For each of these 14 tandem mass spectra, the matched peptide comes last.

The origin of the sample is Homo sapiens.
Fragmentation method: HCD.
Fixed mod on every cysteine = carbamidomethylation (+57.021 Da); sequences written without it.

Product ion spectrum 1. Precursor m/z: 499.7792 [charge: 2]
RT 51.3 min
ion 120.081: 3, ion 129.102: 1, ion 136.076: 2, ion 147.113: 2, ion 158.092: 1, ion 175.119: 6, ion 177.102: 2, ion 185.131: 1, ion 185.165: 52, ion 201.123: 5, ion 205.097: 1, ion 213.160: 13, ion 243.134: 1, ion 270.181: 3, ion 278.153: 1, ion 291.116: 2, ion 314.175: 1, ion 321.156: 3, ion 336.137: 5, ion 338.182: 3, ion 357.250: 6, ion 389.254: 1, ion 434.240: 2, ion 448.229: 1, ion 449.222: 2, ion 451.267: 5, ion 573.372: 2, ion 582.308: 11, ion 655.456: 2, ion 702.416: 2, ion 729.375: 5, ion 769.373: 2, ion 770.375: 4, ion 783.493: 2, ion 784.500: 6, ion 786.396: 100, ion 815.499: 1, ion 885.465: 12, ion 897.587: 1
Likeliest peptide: LVGFMLYR
Match confidence: near certain
Peak labels: 120.081 immonium F, 136.076 immonium Y, 158.092 y1-NH3, 175.119 y1, 177.102 int GF-CO, 185.165 a2, 205.097 int GF, 213.160 b2, 270.181 b3, 321.156 y2-NH3, 336.137 int GFM, 338.182 y2, 434.240 y3-NH3, 449.222 int GFML, 451.267 y3, 582.308 y4, 729.375 y5, 769.373 y6-NH3, 786.396 y6, 885.465 y7

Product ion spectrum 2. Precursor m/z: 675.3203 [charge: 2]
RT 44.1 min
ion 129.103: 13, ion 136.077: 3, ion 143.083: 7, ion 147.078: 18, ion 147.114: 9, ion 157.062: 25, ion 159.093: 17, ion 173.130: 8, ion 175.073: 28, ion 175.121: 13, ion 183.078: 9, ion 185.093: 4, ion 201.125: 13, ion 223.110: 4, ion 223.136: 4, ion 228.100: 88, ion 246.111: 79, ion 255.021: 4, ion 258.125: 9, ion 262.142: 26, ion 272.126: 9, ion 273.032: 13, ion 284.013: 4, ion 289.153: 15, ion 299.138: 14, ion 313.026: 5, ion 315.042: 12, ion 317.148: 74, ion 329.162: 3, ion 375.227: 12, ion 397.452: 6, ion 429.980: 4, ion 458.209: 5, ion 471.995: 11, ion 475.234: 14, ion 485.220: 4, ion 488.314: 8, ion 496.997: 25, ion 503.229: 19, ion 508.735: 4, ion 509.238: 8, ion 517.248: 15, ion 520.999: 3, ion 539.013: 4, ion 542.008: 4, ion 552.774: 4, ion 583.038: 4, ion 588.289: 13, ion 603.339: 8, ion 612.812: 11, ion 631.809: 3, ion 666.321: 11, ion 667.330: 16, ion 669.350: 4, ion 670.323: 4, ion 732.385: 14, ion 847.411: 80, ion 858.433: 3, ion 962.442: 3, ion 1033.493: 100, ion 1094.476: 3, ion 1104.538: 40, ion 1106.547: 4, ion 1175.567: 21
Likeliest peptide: SSAAWDEDLLDK
Match confidence: near certain
Peak labels: 129.103 y1-H2O, 143.083 int AA, 147.078 a2, 147.114 y1, 157.062 b2-H2O, 159.093 immonium W, 175.073 b2, 228.100 b3-H2O, 246.111 b3, 258.125 int AW, 262.142 y2, 289.153 a4, 299.138 b4-H2O, 317.148 b4, 329.162 int AAW, 375.227 y3, 475.234 a5, 485.220 b5-H2O, 488.314 y4, 503.229 b5, 508.735 y8-NH3^2, 517.248 y8^2, 552.774 y9^2, 588.289 y10^2, 603.339 y5, 631.809 y11^2, 666.321 precursor-H2O^2, 732.385 y6, 847.411 y7, 1033.493 y8, 1104.538 y9, 1175.567 y10

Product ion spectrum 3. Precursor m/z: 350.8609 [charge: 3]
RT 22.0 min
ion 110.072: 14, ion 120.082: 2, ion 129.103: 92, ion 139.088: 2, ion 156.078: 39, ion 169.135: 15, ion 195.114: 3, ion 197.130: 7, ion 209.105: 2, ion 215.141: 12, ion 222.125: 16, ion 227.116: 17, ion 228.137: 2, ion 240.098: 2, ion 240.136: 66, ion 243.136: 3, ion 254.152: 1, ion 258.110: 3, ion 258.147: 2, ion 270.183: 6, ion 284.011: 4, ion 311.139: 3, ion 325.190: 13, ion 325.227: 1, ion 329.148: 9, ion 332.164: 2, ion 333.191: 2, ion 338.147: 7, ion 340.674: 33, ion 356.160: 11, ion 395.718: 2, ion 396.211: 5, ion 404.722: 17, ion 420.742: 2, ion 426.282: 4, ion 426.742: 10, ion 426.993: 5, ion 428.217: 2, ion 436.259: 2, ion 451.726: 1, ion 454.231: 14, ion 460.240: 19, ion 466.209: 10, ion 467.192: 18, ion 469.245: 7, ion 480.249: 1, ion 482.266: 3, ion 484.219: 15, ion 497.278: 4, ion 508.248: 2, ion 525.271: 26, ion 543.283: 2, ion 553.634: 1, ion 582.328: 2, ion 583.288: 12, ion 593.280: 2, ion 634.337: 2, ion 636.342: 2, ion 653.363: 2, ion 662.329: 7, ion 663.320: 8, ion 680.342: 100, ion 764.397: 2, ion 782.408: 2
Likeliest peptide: IEKPVQEAH
Match confidence: near certain
Peak labels: 110.072 immonium H, 156.078 y1, 169.135 int PV-CO, 197.130 int PV, 209.105 y2-H2O, 215.141 a2, 227.116 y2, 228.137 int VQ, 240.098 int QE-H2O, 240.136 int EK-H2O, 243.136 b2, 258.110 int QE, 258.147 int EK, 311.139 int QEA-H2O, 325.190 int PVQ, 325.227 int KPV, 329.148 int QEA, 332.164 y6-NH3^2, 338.147 y3-H2O, 340.674 y6^2, 356.160 y3, 395.718 y7-H2O^2, 396.211 y7-NH3^2, 404.722 y7^2, 428.217 int VQEA, 454.231 int PVQE, 460.240 y8-H2O^2, 466.209 y4-H2O, 467.192 y4-NH3, 469.245 y8^2, 484.219 y4, 525.271 int PVQEA, 583.288 y5, 662.329 y6-H2O, 663.320 y6-NH3, 680.342 y6

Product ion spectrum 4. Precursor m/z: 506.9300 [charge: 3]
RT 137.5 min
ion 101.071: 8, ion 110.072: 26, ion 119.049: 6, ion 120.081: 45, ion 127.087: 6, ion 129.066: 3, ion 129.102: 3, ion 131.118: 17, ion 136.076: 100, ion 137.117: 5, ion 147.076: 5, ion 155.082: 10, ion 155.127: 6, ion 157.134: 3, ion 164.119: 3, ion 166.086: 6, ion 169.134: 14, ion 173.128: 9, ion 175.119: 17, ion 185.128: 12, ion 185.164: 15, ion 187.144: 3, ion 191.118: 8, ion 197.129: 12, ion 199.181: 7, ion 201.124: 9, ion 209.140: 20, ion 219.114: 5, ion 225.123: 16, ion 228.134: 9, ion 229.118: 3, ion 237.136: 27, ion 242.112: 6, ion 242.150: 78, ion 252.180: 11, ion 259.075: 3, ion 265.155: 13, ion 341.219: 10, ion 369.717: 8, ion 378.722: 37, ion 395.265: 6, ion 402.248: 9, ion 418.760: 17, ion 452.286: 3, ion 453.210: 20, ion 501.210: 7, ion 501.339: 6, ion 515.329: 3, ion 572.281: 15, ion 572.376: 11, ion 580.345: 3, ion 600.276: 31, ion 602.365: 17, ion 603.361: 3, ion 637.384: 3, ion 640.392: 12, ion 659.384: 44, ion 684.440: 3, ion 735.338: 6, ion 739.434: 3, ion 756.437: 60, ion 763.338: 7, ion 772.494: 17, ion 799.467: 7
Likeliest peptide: HVTDFYPGSIQVR
Match confidence: near certain
Peak labels: 101.071 immonium Q, 110.072 immonium H, 120.081 immonium F, 127.087 int PG-CO, 136.076 immonium Y, 155.082 int PG, 173.128 int VT-CO, 175.119 y1, 201.124 int VT, 209.140 a2, 228.134 int QV, 237.136 b2, 242.112 int PGS, 242.150 int IQ, 341.219 int IQV, 369.717 y7-H2O^2, 378.722 y7^2, 402.248 y3, 453.210 b4, 515.329 y4, 572.281 a5, 600.276 b5, 602.365 y5, 659.384 y6, 756.437 y7, 763.338 b6

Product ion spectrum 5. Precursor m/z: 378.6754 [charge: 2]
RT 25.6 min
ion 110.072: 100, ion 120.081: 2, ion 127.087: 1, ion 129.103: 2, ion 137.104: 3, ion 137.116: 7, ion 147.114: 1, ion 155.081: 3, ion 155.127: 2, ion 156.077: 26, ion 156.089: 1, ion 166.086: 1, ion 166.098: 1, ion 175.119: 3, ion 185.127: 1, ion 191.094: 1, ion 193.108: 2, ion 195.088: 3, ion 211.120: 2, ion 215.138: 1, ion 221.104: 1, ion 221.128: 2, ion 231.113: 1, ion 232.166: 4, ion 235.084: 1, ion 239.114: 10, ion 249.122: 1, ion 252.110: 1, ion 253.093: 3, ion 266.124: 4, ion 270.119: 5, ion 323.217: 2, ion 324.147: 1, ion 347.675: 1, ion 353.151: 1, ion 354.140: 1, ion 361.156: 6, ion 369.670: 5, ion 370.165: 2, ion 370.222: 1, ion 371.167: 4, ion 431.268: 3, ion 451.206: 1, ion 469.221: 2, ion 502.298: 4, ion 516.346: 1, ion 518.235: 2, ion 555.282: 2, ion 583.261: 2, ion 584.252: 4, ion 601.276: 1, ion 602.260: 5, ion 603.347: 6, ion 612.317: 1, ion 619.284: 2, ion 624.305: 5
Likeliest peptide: HTFTNH
Match confidence: near certain
Peak labels: 110.072 immonium H, 120.081 immonium F, 156.077 y1, 211.120 a2, 221.104 b2-H2O, 221.128 int TF-CO, 231.113 int TF-H2O, 239.114 b2, 249.122 int TF, 252.110 y2-H2O, 253.093 y2-NH3, 270.119 y2, 354.140 y3-NH3, 369.670 precursor-H2O^2, 370.165 precursor-NH3^2, 371.167 y3, 469.221 b4-H2O, 518.235 y4, 583.261 b5-H2O, 601.276 b5, 602.260 y5-NH3, 619.284 y5

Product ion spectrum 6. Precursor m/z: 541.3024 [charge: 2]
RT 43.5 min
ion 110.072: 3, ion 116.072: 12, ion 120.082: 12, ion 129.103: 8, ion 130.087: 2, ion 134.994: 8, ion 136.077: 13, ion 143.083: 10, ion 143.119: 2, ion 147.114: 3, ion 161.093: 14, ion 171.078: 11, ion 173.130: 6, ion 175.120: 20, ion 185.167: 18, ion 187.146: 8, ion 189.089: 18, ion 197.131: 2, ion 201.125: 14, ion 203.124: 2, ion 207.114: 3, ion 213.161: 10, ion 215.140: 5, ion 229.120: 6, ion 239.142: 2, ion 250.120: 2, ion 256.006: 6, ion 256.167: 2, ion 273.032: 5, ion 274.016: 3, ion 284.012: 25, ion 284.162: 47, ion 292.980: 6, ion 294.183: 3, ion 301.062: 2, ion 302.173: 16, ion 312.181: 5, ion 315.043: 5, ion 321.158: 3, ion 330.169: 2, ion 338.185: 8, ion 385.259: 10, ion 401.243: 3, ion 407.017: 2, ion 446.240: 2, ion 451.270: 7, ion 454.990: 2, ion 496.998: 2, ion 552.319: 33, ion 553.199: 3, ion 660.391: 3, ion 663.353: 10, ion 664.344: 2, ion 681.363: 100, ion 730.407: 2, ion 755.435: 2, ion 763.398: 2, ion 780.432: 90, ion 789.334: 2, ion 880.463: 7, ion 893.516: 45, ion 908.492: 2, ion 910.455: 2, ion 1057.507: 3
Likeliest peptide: STLVETLYR
Match confidence: near certain
Peak labels: 136.077 immonium Y, 161.093 a2, 171.078 b2-H2O, 175.120 y1, 185.167 int LV-CO, 187.146 int TL-CO, 189.089 b2, 197.131 int TL-H2O, 201.125 int VE-CO, 213.161 int LV, 215.140 int TL, 229.120 int VE, 284.162 b3-H2O, 302.173 b3, 321.158 y2-NH3, 330.169 int VET, 338.185 y2, 401.243 b4, 451.270 y3, 552.319 y4, 663.353 y5-H2O, 681.363 y5, 763.398 y6-NH3, 780.432 y6, 893.516 y7

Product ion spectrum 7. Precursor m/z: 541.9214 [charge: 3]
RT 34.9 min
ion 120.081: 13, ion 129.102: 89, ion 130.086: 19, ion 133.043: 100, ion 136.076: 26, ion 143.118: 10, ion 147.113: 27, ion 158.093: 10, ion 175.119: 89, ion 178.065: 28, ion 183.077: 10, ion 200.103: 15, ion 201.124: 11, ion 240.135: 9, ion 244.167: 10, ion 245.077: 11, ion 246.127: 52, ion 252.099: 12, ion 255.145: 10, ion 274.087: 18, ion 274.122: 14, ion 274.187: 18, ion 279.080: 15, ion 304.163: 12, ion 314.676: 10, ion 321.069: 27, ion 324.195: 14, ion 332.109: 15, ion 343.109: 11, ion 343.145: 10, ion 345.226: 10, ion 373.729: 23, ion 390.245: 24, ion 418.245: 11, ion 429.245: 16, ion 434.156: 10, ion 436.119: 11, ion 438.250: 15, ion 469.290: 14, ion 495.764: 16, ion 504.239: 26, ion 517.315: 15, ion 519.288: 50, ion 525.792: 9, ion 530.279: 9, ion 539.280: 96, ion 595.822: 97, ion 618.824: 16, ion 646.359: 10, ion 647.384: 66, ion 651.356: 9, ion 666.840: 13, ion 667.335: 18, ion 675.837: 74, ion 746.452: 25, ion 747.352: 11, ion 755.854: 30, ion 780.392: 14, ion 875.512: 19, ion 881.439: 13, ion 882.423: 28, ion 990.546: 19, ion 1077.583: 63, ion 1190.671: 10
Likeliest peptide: (ac)-ACCLSDEVKESKR
Match confidence: near certain
Peak labels: 133.043 immonium C(cam), 158.093 y1-NH3, 175.119 y1, 201.124 int LS, 245.077 int DE, 246.127 int CL-CO, 274.087 b2, 274.122 int CL, 321.069 int CC, 324.195 y5^2, 332.109 int SDE, 373.729 y6^2, 390.245 y3, 429.245 y7-H2O^2, 434.156 int CCL, 438.250 y7^2, 495.764 y8^2, 504.239 y12^3, 519.288 y4, 530.279 y9-H2O^2, 539.280 y9^2, 595.822 y10^2, 647.384 y5, 675.837 y11^2, 746.452 y6, 755.854 y12^2

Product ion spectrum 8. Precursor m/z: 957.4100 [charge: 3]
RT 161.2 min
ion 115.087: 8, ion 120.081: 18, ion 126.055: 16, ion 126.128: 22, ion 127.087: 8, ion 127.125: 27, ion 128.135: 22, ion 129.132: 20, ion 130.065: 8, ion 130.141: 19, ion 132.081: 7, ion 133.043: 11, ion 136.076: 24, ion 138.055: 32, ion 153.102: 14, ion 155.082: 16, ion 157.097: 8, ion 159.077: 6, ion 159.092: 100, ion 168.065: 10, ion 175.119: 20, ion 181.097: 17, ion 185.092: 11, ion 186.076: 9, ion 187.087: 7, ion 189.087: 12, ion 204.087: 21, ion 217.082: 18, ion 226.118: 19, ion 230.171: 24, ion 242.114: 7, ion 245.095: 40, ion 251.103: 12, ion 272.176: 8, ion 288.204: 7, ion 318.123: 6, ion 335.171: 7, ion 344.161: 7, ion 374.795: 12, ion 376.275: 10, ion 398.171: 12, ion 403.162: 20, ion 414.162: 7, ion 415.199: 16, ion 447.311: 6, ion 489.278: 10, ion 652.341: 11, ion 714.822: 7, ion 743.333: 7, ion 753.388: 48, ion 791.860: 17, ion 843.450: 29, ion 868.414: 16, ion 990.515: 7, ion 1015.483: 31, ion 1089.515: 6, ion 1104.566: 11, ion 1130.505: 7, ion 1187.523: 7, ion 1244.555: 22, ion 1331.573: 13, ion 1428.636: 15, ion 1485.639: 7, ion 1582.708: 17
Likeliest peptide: SEWLDYSYPM(ox)PGPSGGDFDTYSNIR
Match confidence: near certain
Peak labels: 120.081 immonium F, 127.087 int PG-CO, 136.076 immonium Y, 155.082 int PG, 157.097 int PS-CO, 159.092 immonium W, 175.119 y1, 185.092 int PS, 189.087 a2, 217.082 b2, 242.114 int GPS, 245.095 int PM(ox), 251.103 int YS, 288.204 y2, 403.162 b3, 414.162 int PSGGD, 415.199 int WLD, 489.278 y4, 652.341 y5, 714.822 y13^2, 743.333 y14^2, 753.388 y6, 791.860 y15^2, 868.414 y7, 1015.483 y8, 1130.505 y9, 1187.523 y10, 1244.555 y11, 1331.573 y12, 1428.636 y13, 1582.708 y15

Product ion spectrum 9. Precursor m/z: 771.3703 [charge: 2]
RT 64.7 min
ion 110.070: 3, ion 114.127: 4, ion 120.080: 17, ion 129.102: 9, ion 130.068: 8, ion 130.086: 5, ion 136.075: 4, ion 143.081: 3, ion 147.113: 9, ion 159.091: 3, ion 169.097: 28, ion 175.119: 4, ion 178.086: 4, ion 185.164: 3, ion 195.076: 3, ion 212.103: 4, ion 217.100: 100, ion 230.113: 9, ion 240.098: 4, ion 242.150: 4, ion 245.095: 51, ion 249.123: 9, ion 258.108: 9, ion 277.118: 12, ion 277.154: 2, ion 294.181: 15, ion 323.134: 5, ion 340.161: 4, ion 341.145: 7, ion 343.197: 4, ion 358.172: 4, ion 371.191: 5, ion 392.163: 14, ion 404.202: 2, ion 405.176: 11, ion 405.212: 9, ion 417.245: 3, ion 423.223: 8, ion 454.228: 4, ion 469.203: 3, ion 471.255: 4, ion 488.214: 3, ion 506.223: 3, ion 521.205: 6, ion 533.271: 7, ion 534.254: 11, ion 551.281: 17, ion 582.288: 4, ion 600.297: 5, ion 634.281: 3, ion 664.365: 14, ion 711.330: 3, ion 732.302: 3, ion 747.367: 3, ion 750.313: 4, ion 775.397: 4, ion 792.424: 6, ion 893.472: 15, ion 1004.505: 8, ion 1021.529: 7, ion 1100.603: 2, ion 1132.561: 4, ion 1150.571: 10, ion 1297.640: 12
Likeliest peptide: (carb)-SNFEQTQIQEFK
Match confidence: near certain
Peak labels: 120.080 immonium F, 129.102 y1-H2O, 130.086 y1-NH3, 147.113 y1, 277.154 y2-NH3, 294.181 y2, 340.161 int QTQ-H2O, 343.197 int TQI, 358.172 int QTQ, 371.191 int IQE, 405.176 int FEQ, 405.212 y3-H2O, 423.223 y3, 471.255 int QTQI, 506.223 int FEQT, 533.271 y4-H2O, 534.254 y4-NH3, 551.281 y4, 664.365 y5, 775.397 y6-NH3, 792.424 y6, 893.472 y7, 1004.505 y8-NH3, 1021.529 y8, 1132.561 y9-H2O, 1150.571 y9, 1297.640 y10

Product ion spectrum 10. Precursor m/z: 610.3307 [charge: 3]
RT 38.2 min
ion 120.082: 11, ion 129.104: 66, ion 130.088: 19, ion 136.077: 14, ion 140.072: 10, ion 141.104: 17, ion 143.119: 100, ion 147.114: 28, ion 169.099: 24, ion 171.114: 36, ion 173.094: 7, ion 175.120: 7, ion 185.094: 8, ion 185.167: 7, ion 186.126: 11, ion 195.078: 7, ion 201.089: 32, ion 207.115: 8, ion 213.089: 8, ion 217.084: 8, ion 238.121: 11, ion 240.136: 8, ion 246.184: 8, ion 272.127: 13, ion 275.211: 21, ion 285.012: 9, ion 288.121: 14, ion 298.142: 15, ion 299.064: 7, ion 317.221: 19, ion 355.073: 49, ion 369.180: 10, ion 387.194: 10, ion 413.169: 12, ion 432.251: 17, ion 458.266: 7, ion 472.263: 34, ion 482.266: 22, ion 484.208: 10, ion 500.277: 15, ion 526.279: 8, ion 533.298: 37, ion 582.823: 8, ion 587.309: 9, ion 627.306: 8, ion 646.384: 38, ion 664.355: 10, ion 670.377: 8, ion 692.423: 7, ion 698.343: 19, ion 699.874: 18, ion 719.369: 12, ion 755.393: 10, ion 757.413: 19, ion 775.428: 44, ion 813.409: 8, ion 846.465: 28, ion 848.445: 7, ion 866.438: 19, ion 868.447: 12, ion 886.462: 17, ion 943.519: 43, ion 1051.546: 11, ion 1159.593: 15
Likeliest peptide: (carb)-MLLRLSEPAELTDAVK
Match confidence: very likely
Peak labels: 129.104 y1-H2O, 130.088 y1-NH3, 147.114 y1, 246.184 y2, 288.121 int TDA, 298.142 int EPA, 317.221 y3, 387.194 int TDAV, 432.251 y4, 472.263 y9^2, 533.298 y5, 627.306 int PAELTD, 646.384 y6, 757.413 y7-H2O, 775.428 y7, 846.465 y8, 943.519 y9, 1159.593 y11

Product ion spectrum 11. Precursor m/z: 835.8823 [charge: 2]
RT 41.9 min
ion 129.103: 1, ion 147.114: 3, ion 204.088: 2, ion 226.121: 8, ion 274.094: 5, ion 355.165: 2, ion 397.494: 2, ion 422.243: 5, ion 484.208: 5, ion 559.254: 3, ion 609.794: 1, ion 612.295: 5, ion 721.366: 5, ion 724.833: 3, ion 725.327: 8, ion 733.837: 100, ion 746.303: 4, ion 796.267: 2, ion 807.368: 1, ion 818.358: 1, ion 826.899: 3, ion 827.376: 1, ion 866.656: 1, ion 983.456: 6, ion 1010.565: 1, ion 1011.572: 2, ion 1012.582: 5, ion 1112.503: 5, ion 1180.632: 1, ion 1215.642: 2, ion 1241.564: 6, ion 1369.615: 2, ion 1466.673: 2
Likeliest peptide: GFPQEEFDGNQFQK
Match confidence: near certain
Peak labels: 129.103 y1-H2O, 147.114 y1, 226.121 int PQ, 355.165 int PQE, 422.243 y3, 484.208 int PQEE, 559.254 b5, 721.366 y6, 724.833 y12-H2O^2, 725.327 y12-NH3^2, 733.837 y12^2, 746.303 int PQEEFD, 807.368 y13^2, 827.376 precursor-NH3^2, 983.456 y8, 1112.503 y9, 1241.564 y10, 1369.615 y11, 1466.673 y12

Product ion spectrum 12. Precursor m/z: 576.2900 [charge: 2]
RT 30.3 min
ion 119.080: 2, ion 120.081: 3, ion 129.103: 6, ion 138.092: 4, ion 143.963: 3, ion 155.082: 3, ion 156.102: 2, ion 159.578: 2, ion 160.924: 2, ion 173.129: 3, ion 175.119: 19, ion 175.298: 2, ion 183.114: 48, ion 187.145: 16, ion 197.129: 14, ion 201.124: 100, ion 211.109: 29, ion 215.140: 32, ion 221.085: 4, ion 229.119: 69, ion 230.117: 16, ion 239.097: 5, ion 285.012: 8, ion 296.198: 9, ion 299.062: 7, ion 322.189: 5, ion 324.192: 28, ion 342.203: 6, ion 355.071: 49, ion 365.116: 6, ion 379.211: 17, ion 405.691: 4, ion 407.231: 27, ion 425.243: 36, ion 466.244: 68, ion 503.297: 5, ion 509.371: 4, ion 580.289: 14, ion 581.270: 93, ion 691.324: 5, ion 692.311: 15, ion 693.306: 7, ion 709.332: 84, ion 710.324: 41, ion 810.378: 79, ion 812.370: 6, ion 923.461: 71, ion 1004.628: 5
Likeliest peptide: EVLTQN(deam)SGFR
Match confidence: very likely
Peak labels: 120.081 immonium F, 175.119 y1, 187.145 int LT-CO, 197.129 int LT-H2O, 201.124 a2, 211.109 b2-H2O, 215.140 int LT, 229.119 b2, 322.189 y2, 324.192 b3-H2O, 342.203 b3, 379.211 y3, 405.691 y7^2, 425.243 b4-H2O, 466.244 y4, 581.270 y5, 691.324 y6-H2O, 709.332 y6, 810.378 y7, 923.461 y8

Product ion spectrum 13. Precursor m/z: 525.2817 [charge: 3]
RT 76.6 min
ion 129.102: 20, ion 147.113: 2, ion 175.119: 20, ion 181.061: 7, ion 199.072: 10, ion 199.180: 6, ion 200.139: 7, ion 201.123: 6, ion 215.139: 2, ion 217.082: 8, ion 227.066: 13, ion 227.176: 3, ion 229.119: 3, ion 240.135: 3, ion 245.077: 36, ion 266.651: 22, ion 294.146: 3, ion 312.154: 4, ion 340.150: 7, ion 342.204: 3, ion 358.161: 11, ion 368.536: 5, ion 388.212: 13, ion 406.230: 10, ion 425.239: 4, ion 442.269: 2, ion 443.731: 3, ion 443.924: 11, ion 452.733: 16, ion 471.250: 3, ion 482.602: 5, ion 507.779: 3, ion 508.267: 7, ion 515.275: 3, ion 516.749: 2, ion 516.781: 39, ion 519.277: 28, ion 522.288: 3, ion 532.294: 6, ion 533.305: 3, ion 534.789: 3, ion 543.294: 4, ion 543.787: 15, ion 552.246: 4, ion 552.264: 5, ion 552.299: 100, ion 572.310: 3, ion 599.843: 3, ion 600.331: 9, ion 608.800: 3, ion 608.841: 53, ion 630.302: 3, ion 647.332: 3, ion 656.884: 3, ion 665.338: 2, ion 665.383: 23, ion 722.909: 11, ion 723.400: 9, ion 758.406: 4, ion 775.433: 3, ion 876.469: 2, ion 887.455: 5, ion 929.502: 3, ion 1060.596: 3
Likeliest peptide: EDLLAKEKDNSRR
Match confidence: near certain
Peak labels: 175.119 y1, 199.180 int LL-CO, 200.139 int AK, 201.123 int DL-CO, 217.082 a2, 227.066 b2-H2O, 227.176 int LL, 229.119 int DL, 245.077 b2, 266.651 y4^2, 340.150 b3-H2O, 342.204 int DLL, 358.161 b3, 388.212 y6^2, 406.230 y10^3, 442.269 int LAKE, 443.731 y7-H2O^2, 443.924 y11^3, 452.733 y7^2, 507.779 y8-H2O^2, 508.267 y8-NH3^2, 516.781 y8^2, 519.277 precursor-H2O^3, 532.294 y4, 543.294 y9-H2O^2, 543.787 y9-NH3^2, 552.299 y9^2, 600.331 y10-NH3^2, 608.841 y10^2, 665.383 y11^2

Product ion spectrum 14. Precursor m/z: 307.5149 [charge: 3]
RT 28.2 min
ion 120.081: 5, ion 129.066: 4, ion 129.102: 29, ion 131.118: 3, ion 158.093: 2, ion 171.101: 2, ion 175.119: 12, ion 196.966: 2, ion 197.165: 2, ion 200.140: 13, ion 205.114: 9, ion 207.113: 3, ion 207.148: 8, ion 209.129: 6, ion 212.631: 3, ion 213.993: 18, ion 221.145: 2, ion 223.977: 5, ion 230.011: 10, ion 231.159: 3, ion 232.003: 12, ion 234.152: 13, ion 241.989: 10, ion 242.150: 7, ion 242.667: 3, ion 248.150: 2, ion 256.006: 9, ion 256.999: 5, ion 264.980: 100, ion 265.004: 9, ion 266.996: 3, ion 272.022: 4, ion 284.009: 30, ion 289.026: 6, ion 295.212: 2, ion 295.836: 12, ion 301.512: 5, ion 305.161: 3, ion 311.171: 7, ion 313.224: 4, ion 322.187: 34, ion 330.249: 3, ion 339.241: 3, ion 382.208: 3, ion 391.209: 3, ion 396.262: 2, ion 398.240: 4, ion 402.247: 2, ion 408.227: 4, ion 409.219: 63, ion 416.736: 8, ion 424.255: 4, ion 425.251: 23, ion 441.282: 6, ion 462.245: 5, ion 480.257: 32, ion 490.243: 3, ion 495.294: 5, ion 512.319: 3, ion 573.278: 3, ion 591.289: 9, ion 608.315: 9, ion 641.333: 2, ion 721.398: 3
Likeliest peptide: AKIQASFR
Match confidence: near certain
Peak labels: 120.081 immonium F, 158.093 y1-NH3, 175.119 y1, 200.140 b2, 205.114 y3^2, 212.631 b4-NH3^2, 221.145 b4^2, 242.150 int IQ, 248.150 b5-NH3^2, 295.212 b3-H2O, 301.512 precursor-H2O^3, 305.161 y2-NH3, 313.224 b3, 322.187 y2, 391.209 y3-H2O, 409.219 y3, 416.736 y7-NH3^2, 424.255 b4-NH3, 425.251 y7^2, 441.282 b4, 462.245 y4-H2O, 480.257 y4, 495.294 b5-NH3, 512.319 b5, 591.289 y5-NH3, 608.315 y5, 721.398 y6